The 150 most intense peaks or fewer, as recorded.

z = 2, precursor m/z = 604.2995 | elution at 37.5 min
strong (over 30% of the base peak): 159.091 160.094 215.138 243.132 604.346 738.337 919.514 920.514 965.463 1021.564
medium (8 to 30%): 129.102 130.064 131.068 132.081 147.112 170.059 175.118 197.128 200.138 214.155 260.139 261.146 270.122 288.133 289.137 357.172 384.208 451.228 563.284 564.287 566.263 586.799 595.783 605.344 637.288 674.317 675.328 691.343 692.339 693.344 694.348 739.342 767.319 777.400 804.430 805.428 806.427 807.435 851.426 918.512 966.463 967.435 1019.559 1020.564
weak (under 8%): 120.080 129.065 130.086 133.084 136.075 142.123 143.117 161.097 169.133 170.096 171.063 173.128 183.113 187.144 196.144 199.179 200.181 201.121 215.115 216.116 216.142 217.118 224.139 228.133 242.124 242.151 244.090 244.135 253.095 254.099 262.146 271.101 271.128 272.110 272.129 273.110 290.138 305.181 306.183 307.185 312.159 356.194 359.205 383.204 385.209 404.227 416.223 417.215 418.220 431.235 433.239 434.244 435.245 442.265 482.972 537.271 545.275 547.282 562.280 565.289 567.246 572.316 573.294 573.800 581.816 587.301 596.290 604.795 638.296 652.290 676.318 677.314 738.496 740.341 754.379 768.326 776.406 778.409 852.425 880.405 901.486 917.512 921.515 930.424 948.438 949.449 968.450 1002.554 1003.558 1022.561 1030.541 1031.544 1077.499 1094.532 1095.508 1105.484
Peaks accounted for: 120.08 = imm. F, 175.12 = y1, 215.14 = a2, 216.14 = a2 isotope, 243.13 = b2, 244.14 = b2 isotope, 357.17 = b3, 417.22 = y7-18^2, 451.23 = y3, 595.78 = prec-17^2, 596.29 = prec-17^2 isotope, 637.29 = y5, 638.30 = y5 isotope, 738.34 = y6, 739.34 = y6 isotope, 740.34 = y6 2nd isotope, 851.43 = y7, 852.43 = y7 isotope, 948.44 = y8-17, 949.45 = y8-17 isotope, 965.46 = y8, 966.46 = y8 isotope
Plausible peptides:
* LENITADFER [99%]
Mods: none; Monoisotopic mass: 1206.5881 Da; Mass error: -3.0 ppm; Backbone bonds with an ion: 6 of 9; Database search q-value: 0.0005; Species: Caenorhabditis elegans

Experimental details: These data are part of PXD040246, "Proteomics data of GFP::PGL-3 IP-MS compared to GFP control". The sample material stems from Caenorhabditis elegans. Embryo extracts incubated with GFP-Trap beads, washed, boiled in SDS buffer, SDS-PAGE and in-gel digestion; nanoLC (C18, 73-min gradient) on Orbitrap Exploris 480 with FAIMS Pro (CV -45/-65), DDA, label-free quantification. Recorded for this sample: material: embryos; treatment: heat stress (26 °C); extract: GFP-Trap immunoprecipitation. Enzymatic digestion was performed using trypsin. Instrument and fragmentation method: Orbitrap Exploris 480, HCD.